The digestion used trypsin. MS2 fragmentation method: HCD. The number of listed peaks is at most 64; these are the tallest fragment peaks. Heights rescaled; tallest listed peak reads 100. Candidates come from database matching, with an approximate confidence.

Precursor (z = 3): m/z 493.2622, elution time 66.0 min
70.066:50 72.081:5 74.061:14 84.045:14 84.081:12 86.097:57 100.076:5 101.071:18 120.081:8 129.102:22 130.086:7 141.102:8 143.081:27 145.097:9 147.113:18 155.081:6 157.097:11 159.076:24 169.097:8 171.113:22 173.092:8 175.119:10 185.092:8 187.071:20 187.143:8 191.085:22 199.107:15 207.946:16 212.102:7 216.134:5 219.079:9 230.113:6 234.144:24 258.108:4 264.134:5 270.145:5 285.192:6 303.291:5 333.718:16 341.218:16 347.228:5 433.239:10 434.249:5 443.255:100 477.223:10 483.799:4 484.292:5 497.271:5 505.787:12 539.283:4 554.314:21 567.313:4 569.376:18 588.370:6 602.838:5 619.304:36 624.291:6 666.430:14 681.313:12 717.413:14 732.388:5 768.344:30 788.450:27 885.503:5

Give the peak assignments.
147.113: y1 +K
74.061: y1++
341.218: y3 +PP
171.113: y3++
567.313: y5 +PE
505.787: y9++
554.314: y10++ +P
602.838: y11++ +P
187.071: b2 +DA
129.102: y1-H2O
130.086: y1-NH3
497.271: y9-NH3++
159.076: a2
70.066: imm. P
84.045: imm. E-H2O
84.081: imm. K-NH3
120.081: imm. F

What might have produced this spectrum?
{"DASPPPAFKPEPPK": "confident, 99%"}
Probable co-eluting peptide: TPAEQLLSK, charge 2, m/z 493.78; its peaks: b2 199.107, y2 234.144, b3 270.145, y3 347.228, y5 588.370, y6 717.413, y7 788.450, y8 885.503